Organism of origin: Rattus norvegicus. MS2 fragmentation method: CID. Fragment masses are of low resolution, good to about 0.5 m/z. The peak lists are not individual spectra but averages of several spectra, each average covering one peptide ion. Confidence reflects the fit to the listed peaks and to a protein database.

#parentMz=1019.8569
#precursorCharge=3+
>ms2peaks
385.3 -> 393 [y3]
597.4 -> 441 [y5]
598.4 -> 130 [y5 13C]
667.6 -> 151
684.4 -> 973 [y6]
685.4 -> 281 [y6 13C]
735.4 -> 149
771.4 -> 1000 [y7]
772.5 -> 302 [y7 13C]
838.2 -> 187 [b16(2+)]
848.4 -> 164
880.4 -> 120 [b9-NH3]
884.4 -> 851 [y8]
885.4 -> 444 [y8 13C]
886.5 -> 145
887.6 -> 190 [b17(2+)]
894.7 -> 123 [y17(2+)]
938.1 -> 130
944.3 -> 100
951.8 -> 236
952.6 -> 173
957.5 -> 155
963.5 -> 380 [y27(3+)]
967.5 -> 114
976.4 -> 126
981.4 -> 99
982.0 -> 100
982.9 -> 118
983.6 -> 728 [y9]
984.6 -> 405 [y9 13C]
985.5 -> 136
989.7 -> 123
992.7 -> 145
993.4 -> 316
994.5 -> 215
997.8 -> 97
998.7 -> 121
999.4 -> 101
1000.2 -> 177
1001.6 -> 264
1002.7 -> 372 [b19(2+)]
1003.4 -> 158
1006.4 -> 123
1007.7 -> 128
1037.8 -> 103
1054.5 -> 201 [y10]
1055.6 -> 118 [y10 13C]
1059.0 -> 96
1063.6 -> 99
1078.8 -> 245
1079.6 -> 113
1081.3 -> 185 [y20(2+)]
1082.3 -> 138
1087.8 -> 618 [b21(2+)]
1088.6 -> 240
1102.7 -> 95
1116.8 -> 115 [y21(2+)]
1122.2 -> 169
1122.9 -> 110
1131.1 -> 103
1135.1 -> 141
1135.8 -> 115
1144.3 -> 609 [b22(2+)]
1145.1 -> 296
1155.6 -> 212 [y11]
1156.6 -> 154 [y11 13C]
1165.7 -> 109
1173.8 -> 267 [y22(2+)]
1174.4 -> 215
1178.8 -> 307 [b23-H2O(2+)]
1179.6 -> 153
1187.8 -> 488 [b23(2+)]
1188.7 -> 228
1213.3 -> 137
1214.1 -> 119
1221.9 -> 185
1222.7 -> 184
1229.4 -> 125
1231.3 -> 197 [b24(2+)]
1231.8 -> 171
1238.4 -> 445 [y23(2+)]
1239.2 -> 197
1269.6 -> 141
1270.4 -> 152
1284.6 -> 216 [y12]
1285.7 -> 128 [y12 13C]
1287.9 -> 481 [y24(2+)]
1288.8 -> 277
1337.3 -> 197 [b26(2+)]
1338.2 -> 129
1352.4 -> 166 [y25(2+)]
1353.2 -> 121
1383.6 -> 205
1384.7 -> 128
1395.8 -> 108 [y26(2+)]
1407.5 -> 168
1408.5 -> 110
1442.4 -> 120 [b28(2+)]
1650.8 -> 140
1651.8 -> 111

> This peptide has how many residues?
29 residues long.

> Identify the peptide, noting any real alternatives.
IGPSEVENALMEHPAVVETAVISSPDPIR
Reliability: 99%